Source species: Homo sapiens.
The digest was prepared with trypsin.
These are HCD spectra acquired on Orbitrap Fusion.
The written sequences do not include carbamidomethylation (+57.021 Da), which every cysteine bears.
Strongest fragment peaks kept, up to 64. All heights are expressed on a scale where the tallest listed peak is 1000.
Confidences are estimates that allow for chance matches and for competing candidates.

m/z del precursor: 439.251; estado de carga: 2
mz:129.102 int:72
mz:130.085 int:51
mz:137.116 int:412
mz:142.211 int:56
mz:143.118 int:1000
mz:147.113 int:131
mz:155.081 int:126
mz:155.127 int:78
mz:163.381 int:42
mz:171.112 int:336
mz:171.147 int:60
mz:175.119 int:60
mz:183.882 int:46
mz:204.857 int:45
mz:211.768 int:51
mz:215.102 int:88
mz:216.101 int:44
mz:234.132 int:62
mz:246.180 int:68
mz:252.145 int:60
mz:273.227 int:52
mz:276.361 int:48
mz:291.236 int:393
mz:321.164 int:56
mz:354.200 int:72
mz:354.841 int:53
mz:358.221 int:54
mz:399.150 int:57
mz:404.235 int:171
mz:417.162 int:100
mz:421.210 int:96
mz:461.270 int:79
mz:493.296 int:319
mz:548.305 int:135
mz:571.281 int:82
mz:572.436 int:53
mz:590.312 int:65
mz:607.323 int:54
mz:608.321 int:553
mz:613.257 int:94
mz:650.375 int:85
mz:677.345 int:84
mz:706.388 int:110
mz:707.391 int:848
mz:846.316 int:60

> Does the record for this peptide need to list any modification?
Yes: a heavy SILAC label on K7 and a heavy SILAC label on K8.

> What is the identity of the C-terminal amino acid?
K (lysine).

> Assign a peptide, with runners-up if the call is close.
AVVDSDK[Label:13C(6)15N(2)]K[Label:13C(6)15N(2)] (very strong)

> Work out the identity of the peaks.
155.127 y1
291.236 y2
493.296 y4
608.321 y5
707.391 y6
354.200 y6 2+
171.112 b2
137.116 y1-H2O
273.227 y2-H2O
590.312 y5-H2O
143.118 a2
215.102 internal-VD
252.145 internal-DK[Label:13C(6)15N(2)]
417.162 internal-VDSD

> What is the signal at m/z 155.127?
Identity of m/z 155.127: y1 - the last residue (K), charge 1+.

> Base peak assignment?
m/z 143.118 is due to a2, that is, the first 2 residues (AV), charge 1+, minus CO.

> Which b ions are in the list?
b2.